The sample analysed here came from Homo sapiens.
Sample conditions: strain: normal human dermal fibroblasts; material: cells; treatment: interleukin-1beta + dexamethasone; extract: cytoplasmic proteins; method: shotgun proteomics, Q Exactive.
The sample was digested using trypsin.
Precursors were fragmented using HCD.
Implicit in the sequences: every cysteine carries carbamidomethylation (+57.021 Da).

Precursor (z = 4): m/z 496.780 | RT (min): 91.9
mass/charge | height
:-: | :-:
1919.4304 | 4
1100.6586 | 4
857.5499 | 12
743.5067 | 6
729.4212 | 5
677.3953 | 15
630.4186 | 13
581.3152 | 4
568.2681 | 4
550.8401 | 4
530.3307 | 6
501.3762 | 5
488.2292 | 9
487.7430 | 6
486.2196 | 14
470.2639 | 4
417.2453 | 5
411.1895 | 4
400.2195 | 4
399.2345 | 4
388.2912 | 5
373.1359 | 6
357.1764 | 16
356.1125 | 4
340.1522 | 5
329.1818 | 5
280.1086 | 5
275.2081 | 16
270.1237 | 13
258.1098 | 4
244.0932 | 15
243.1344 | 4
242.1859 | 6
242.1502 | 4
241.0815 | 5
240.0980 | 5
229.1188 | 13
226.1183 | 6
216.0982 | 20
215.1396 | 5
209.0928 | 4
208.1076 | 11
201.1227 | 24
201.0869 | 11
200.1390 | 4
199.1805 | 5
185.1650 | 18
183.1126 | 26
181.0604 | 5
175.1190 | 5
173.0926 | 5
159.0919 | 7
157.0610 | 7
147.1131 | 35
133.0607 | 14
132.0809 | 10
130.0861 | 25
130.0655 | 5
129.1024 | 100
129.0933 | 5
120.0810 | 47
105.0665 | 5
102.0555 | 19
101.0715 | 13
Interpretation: LDQEVAEVDKNIELLKK
Match confidence: confident
Bond coverage: 11 of 16 | Species: Homo sapiens | Neutral mass: 1983.091 Da | Stretches of unproven order: L1-D2, V5-V8, D9-K10
Fragment ions:
mz,ion
147.1131,y1 +K
275.2081,y2 +K
388.2912,y3 +L
501.3762,y4 +L
630.4186,y5 +E
743.5067,y6 +I
857.5499,y7 +N
1100.6586,y9 +DK
550.8401,y9++
229.1188,b2 +LD
357.1764,b3 +Q
486.2196,b4 +E
129.1024,y1-H2O
130.0861,y1-NH3
340.1522,b3-NH3
568.2681,b5-NH3
201.1227,a2
329.1818,a3
373.1359,internal-DQE
470.2639,internal-NIEL
101.0715,Q immonium
102.0555,E immonium